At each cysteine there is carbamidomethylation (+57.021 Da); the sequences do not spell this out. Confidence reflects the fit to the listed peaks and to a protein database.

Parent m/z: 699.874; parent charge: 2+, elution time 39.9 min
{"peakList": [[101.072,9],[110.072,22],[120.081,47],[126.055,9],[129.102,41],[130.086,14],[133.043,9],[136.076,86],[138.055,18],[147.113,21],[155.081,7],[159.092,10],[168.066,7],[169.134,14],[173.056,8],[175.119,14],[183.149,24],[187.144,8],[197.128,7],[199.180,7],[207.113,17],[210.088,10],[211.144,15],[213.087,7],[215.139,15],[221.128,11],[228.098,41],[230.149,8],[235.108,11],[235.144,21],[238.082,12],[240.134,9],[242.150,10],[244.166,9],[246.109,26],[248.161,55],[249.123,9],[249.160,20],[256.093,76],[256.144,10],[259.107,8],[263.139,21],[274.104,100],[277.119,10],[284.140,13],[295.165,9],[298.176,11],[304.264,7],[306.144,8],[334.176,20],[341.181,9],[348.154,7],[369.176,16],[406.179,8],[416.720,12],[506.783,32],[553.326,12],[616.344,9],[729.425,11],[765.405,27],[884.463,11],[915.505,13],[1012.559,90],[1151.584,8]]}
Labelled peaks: y1 = 147.11; y2 = 248.16; y5 = 616.34; y6 = 729.43; y7 = 915.51; y8 = 1012.56; y8++ = 506.78; b2 = 173.06; b3 = 274.10; b10 = 1151.58; y1-H2O = 129.10; y1-NH3 = 130.09; y2-H2O = 230.15; b3-H2O = 256.09; b4-H2O = 369.18; a3 = 246.11; int. LP-CO = 183.15; int. TL-CO = 187.14; int. TL-H2O = 197.13; int. LP = 211.14; int. PD = 213.09; int. TL = 215.14; int. PW-CO = 256.14; int. PW = 284.14; int. PWLR = 553.33; int. PWLRPD = 765.41; Imm-W = 159.09
Rank 1: DGTLPWLRPDTK 99%
Mods: none | Formula: C63H99N17O19 | Share of listed intensity explained: 54% | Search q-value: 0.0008 | Neutral mass: 1397.733 Da

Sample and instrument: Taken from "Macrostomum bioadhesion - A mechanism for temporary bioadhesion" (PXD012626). Organism of origin: Macrostomum lignano. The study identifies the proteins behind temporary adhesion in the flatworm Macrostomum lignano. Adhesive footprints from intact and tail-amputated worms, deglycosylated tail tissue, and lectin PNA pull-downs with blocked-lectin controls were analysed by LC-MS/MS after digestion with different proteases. Sample details: strain: DV1. Proteins were cut into peptides with trypsin. Which instrument and fragmentation? Q Exactive and HCD.